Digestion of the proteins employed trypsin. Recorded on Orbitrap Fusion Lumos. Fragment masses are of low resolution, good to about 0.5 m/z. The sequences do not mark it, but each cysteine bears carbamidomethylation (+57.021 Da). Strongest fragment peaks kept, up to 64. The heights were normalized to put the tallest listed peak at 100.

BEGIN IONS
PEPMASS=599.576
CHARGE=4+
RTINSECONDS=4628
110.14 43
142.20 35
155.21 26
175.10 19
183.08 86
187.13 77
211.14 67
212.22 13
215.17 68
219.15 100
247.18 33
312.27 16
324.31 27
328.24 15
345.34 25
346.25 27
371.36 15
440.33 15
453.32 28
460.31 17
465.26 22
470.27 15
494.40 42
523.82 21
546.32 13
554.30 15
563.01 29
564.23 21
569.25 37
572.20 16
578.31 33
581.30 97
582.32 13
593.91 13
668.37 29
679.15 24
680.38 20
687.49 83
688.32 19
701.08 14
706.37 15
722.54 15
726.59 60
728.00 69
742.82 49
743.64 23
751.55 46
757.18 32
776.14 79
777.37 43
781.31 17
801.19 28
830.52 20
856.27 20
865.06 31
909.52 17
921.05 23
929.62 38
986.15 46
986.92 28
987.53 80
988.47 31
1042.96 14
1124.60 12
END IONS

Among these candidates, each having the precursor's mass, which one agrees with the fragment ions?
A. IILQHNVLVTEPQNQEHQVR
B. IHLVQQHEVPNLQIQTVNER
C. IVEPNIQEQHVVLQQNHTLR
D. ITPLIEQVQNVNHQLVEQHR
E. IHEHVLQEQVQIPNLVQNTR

Candidate D: ITPLIEQVQNVNHQLVEQHR. Compare the matched b and y ions: 4 for A, 7 for B, 4 for C, 18 for D and 5 for E.

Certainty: 0.99
Fragment assignments:
110.14 → immonium H
175.10 → y1
187.13 → a2
215.17 → b2
312.27 → y2 or b3
440.33 → y3
523.82 → y8(2+)
569.25 → y4
668.37 → y5
687.49 → y11(2+)
728.00 → y18(3+)
751.55 → y12(2+)
781.31 → y6
801.19 → y13(2+)
865.06 → y14(2+)
909.52 → y7
929.62 → y15(2+)
986.15 → y16(2+)
1042.96 → b18(2+) or y17(2+)